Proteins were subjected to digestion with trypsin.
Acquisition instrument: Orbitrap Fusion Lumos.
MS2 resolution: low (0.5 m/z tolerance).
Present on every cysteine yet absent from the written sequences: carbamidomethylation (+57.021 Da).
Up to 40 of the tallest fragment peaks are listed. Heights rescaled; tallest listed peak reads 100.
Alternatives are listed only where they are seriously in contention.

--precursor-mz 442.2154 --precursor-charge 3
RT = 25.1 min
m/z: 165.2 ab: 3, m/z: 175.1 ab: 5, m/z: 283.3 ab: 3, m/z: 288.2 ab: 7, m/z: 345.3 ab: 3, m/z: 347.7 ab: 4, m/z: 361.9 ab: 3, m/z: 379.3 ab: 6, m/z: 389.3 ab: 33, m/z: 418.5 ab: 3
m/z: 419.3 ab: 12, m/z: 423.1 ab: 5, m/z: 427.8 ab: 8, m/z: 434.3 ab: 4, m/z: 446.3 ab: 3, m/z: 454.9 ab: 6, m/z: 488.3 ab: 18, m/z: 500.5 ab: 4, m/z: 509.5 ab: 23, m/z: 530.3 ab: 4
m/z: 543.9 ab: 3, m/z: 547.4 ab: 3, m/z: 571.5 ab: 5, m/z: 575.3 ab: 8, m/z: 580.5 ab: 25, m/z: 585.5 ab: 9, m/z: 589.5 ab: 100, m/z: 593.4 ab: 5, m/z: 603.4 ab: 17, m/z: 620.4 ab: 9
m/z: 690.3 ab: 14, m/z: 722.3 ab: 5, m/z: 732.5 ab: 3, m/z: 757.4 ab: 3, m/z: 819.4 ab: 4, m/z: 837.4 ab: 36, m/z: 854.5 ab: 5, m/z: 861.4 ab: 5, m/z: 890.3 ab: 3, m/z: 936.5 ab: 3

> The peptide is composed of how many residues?
10 residues long.

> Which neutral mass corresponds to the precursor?
1323.624 Da, calculated as (m/z − 1.00728) × 3.

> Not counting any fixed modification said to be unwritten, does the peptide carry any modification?
No modifications to list.

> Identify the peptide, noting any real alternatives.
FCREEDVTLR [0.99]

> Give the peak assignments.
{"175.1": "y1", "288.2": "y2", "389.3": "y3", "488.3": "y4", "603.4": "y5", "732.5": "y6", "861.4": "y7", "509.5": "y8 2+", "589.5": "y9 2+", "593.4": "b4", "722.3": "b5", "361.9": "b5 2+", "837.4": "b6", "419.3": "b6 2+", "936.5": "b7", "580.5": "y9-H2O 2+", "446.3": "b3-H2O", "575.3": "b4-H2O", "819.4": "b6-H2O"}

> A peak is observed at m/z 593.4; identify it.
Peak at m/z 593.4, assigned b4: the first 4 residues (FCRE), charge 1+.

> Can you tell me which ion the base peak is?
That's y9 2+ at m/z 589.5, in other words the last 9 residues (CREEDVTLR), charge 2+.

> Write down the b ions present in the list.
b4, b5, b6 and b7.